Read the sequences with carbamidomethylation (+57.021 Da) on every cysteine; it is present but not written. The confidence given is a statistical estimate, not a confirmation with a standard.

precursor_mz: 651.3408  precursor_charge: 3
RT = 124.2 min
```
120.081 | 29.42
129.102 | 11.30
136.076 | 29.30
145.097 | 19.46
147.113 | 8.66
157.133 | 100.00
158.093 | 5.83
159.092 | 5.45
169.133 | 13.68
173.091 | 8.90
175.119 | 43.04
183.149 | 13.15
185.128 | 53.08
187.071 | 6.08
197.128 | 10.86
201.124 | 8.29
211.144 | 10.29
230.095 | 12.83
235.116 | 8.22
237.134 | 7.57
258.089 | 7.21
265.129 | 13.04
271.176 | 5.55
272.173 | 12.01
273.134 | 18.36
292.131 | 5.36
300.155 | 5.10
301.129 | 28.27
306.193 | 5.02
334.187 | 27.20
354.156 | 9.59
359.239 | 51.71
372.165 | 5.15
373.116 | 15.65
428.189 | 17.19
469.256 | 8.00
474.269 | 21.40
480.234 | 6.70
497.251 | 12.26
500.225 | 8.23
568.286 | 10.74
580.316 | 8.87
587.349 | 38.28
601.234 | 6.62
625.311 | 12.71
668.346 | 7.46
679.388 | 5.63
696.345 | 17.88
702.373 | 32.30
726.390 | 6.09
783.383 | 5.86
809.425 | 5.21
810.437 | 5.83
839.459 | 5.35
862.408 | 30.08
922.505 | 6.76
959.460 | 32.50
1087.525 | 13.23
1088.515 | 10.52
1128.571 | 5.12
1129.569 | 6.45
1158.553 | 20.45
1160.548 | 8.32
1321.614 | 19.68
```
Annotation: {"y1 +R": 175.119, "y3 +AL": 359.239, "y4 +D": 474.269, "y5 +L": 587.349, "y6 +D": 702.373, "y7 +C": 862.408, "y8 +P": 959.460, "y8^2": 480.234, "y10 +GA": 1087.525, "y11 +A": 1158.553, "y12 +Y": 1321.614, "b2 +AI": 185.128, "b9": 922.505, "y1-NH3": 158.093, "y2-NH3": 271.176, "a2": 157.133, "int(PV-CO)": 169.133, "int(IP-CO)": 183.149, "int(DA)": 187.071, "int(PV)": 197.128, "int(IP)": 211.144, "int(PC-CO)": 230.095, "int(VH)": 237.134, "int(PC)": 258.089, "int(HY-CO)": 273.134, "int(LDA)": 300.155, "int(HY)": 301.129, "int(PVH)": 334.187, "int(HYA)": 372.165, "int(PCD)": 373.116, "int(PVHY)": 497.251, "int(PVHYA)": 568.286, "int(PVHYAG)": 625.311, "imm. Y": 136.076}
Best match: AIIPVHYAGAPCDLDALR
Posterior probability: 99%
Theoretical neutral mass: 1950.9986 Da
Error: +1.0 ppm
Explained intensity: 72%
From protein: UDP-4-amino-4-deoxy-L-arabinose--oxoglutarate aminotransferase (arnB, B4ETL5)
Precursor neutral mass: 1951.001 Da
Residues the ladder does not order: A1-I2, I3-H6, A16-L17

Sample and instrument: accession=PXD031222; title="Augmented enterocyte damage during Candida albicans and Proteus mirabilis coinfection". The study covers Candida albicans and Proteus mirabilis HI4320. The sample: strain: HI4320; medium: KBM cell culture medium; treatment: none (unconditioned medium); time: 5 h. Enzyme: trypsin. Data were collected on Q Exactive HF.